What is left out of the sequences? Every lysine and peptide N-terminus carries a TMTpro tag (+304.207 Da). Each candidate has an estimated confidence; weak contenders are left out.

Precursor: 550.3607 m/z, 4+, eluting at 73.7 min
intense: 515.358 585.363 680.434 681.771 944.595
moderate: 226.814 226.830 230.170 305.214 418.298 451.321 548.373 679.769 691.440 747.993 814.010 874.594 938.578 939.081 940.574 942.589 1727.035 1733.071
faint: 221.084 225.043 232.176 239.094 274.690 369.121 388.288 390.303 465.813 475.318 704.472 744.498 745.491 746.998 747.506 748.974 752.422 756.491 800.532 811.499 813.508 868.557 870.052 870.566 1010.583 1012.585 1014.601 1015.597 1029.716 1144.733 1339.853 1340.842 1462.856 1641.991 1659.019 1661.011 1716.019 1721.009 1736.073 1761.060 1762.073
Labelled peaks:
451.321 → y1
548.373 → y2
274.690 → y2++
704.472 → y3
1029.716 → y6
515.358 → y6++
1144.733 → y7
418.298 → b1
475.318 → b2
585.363 → b5++
691.440 → b7++
800.532 → y4-NH3
390.303 → a1
752.422 → int GFKD
305.214 → whole tag
Assignment: LGFKDVLIRPK
Probability correct: 99%
Modified residues: only the fixed ones | Elemental formula: C85[13C]21H179N19[15N]6O23 | Theoretical neutral mass: 2197.4132 Da | Mass error: +0.2 ppm | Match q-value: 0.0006

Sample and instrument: The sample was digested using trypsin. Spectrometer: Orbitrap Fusion Lumos.